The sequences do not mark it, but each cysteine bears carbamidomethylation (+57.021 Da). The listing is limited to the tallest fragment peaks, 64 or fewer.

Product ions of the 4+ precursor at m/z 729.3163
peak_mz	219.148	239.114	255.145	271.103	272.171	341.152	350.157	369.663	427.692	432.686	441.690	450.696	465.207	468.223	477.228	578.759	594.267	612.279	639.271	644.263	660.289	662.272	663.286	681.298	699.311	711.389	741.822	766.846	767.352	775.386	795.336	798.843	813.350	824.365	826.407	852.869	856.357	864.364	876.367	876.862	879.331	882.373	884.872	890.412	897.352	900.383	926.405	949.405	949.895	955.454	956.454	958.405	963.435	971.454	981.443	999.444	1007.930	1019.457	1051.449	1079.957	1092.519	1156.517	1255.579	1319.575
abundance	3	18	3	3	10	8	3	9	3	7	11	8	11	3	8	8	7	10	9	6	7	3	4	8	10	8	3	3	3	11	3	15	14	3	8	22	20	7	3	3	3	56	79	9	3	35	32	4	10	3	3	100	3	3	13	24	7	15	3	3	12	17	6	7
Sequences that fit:
- HTPEFSGGSVFGDNYYHEDGGM[Oxidation]K[GG]PR (prob. 0.99)
Elemental formula: C126H176N36O43S; Precursor error: -1.8 ppm; Share of listed intensity explained: 91%; Cleavages seen: 19 of 24; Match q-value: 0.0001; Taxon: Mus musculus; Precursor neutral mass: 2913.236 Da; Stretches of unproven order: P3-E4, G20-K23, P24-R25
Assignments: 272.17 (y2) | 775.39 (y6) | 890.41 (y7) | 1019.46 (y8) | 1156.52 (y9) | 578.76 (y9^2) | 1319.58 (y10) | 660.29 (y10^2) | 741.82 (y11^2) | 798.84 (y12^2) | 856.36 (y13^2) | 884.87 (y14^2) | 958.41 (y15^2) | 639.27 (y15^3) | 1007.93 (y16^2) | 1051.45 (y17^2) | 1079.96 (y18^2) | 926.41 (y24^3) | 239.11 (b2) | 465.21 (b4) | 612.28 (b5) | 699.31 (b6) | 350.16 (b6^2) | 813.35 (b8) | 900.38 (b9) | 450.70 (b9^2) | 999.44 (b10) | 255.15 (y2-NH3) | 711.39 (y6-CH4SO) | 955.45 (y8-CH4SO) | 1092.52 (y9-CH4SO) | 1255.58 (y10-CH4SO) | 766.85 (y12-CH4SO^2) | 852.87 (y14-CH4SO^2) | 876.37 (y14-NH3^2) | 949.41 (y15-H2O^2) | 949.90 (y15-NH3^2) | 594.27 (b5-H2O) | 681.30 (b6-H2O) | 341.15 (b6-H2O^2) | 369.66 (b7-H2O^2) | 795.34 (b8-H2O) | 882.37 (b9-H2O) | 441.69 (b9-H2O^2) | 981.44 (b10-H2O) | 971.45 (a10) | 767.35 (y12-CH4SO^2 isotope) | 876.86 (y14-NH3^2 isotope) | 956.45 (y8-CH4SO isotope)

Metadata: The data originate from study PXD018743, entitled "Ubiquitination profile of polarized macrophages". Taxonomy: Mus musculus. Protease: trypsin. Fragment spectra were generated by HCD and measured on Q Exactive.